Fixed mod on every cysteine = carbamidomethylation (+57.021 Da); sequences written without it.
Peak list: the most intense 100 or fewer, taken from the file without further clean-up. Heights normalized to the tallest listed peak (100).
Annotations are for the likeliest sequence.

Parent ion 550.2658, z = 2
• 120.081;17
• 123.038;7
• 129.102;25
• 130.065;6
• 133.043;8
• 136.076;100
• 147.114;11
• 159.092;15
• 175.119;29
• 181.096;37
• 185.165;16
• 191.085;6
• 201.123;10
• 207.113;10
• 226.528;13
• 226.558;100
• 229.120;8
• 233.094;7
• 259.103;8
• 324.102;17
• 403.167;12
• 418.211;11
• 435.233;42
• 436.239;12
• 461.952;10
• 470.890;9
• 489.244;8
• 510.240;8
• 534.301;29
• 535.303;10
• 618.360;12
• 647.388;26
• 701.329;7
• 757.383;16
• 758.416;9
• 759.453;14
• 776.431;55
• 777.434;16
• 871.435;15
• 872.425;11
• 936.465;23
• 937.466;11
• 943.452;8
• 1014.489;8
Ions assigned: y_1 175.119, y_3 435.233, y_4 534.301, y_5 647.388, y_6 776.431, y_7 936.465, b_2 324.102, y_3-NH3 418.211, y_6-H2O 758.416, int(CEL) 403.167, imm C(cam) 133.043, imm Y 136.076, y_3+i 436.239, y_4+i 535.303, y_6+i 777.434, y_7+i 937.466
Likeliest peptide: YCELVPYR
Estimated confidence: 0.99
Calculated mass: 1098.5168 Da
Precursor mass error: +0.2 ppm
Share of listed intensity explained: 49%
Bond coverage: 6 of 7
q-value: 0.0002
Precursor neutral mass: 1098.517 Da
Order not fixed by the main ion series: P6-Y7

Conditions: The sample was sourced from Fomitopsis pinicola. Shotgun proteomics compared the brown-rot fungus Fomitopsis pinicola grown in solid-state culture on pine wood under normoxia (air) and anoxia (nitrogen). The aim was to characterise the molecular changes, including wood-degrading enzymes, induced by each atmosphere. The protein sample was treated with trypsin for digestion. Instrument = Orbitrap Exploris 480.